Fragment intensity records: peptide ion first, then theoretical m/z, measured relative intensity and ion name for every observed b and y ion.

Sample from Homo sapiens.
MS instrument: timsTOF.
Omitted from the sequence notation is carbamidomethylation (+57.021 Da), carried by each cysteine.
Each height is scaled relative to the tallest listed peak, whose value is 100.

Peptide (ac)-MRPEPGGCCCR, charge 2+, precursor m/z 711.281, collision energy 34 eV
BEGIN PEAKS
(330.159 92%) "b2"
(556.255 100%) "b4"
(653.308 85%) "b5"
(710.329 66%) "b6"
(767.350 57%) "b7"
(866.307 71%) "y7"
(1092.402 80%) "y9"
(1247.442 60%) "b10"
END PEAKS

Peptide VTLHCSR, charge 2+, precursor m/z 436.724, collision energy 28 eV
BEGIN PEAKS
(422.182 65%) "y3"
(559.241 100%) "y4"
(611.297 56%) "b5"
(672.325 50%) "y5"
(773.372 41%) "y6"
END PEAKS

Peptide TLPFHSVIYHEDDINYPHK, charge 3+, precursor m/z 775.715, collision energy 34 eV
BEGIN PEAKS
(215.139 32%) "b2"
(284.172 35%) "y2"
(312.192 37%) "b3"
(381.224 100%) "y3"
(459.260 27%) "b4"
(544.288 53%) "y4"
(596.319 21%) "b5"
(598.317 48%) "b10^2"
(634.289 17%) "y10^2"
(658.331 23%) "y5"
(662.838 33%) "b11^2"
(683.351 36%) "b6"
(715.820 48%) "y11^2"
(720.351 16%) "b12^2"
(771.415 23%) "y6"
(772.362 42%) "y12^2"
(821.897 47%) "y13^2"
(834.407 55%) "b14^2"
(865.413 24%) "y14^2"
(895.504 16%) "b8"
(933.942 17%) "y15^2"
(972.960 58%) "b16^2"
(1001.469 32%) "y8"
(1007.476 51%) "y16^2"
(1056.003 24%) "y17^2"
(1058.567 41%) "b9"
(1130.511 30%) "y9"
(1267.570 20%) "y10"
END PEAKS

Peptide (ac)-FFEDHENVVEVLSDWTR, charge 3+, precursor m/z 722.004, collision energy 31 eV
BEGIN PEAKS
(276.167 67%) "y2"
(332.656 51%) "y5^2"
(389.198 43%) "y6^2"
(438.732 85%) "y7^2"
(462.246 17%) "y3"
(466.197 34%) "b3"
(481.188 44%) "b7^2"
(530.722 65%) "b8^2"
(577.273 58%) "y4"
(580.256 80%) "b9^2"
(644.778 69%) "b10^2"
(664.305 100%) "y5"
(694.312 48%) "b11^2"
(718.283 63%) "b5"
(777.389 70%) "y6"
(794.370 44%) "b13^2"
(847.326 22%) "b6"
(876.457 51%) "y7"
(961.369 22%) "b7"
(1005.500 22%) "y8"
(1060.437 54%) "b8"
(1104.568 27%) "y9"
(1159.505 71%) "b9"
(1288.548 23%) "b10"
END PEAKS

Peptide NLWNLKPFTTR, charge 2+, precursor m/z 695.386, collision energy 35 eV
BEGIN PEAKS
(377.214 58%) "y3"
(414.214 92%) "b3"
(528.257 42%) "b4"
(621.336 23%) "y5"
(641.341 64%) "b5"
(749.430 64%) "y6"
(862.515 100%) "y7"
(976.557 58%) "y8"
(1162.637 39%) "y9"
END PEAKS

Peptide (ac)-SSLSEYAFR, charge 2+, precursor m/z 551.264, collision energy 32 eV
BEGIN PEAKS
(330.166 14%) "b3"
(393.224 19%) "y3"
(556.288 37%) "y4"
(685.330 32%) "y5"
(772.362 100%) "y6"
(885.446 20%) "y7"
(972.479 16%) "y8"
END PEAKS